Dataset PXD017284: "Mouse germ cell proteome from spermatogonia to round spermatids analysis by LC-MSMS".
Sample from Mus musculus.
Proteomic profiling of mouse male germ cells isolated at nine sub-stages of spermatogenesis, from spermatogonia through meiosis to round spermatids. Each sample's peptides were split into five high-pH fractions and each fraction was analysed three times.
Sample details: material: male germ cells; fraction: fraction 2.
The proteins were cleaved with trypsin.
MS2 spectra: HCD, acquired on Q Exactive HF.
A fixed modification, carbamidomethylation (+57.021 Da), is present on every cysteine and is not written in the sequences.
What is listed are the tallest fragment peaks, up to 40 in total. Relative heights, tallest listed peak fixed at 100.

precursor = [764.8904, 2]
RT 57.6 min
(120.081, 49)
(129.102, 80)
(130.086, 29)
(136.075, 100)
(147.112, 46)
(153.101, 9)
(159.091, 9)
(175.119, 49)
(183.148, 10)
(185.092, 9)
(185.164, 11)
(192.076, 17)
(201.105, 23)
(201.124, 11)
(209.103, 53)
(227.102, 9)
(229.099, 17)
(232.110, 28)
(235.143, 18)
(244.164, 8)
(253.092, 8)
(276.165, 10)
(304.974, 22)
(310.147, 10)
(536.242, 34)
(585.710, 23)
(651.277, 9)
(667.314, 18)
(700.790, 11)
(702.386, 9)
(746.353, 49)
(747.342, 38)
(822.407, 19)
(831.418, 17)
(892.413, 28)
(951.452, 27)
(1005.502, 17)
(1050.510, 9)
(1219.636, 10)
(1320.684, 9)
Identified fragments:
y1 175.119
y2 276.165
y4 536.242
y5 651.277
y8 892.413
y9 1005.502
y11 1219.636
y12 1320.684
b2 209.103
b3 310.147
Call: AHTTLLGLAN(deam)METR (0.98)
Modified residues: deamidation on N10
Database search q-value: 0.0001
From protein: Nuclear pore complex protein Nup133 (Nup133, Q8R0G9)
Protein positions: 948-961
Organism: Mus musculus
Residues whose order the peaks leave open: A1-H2, T4-L5, G7-A9, M11-E12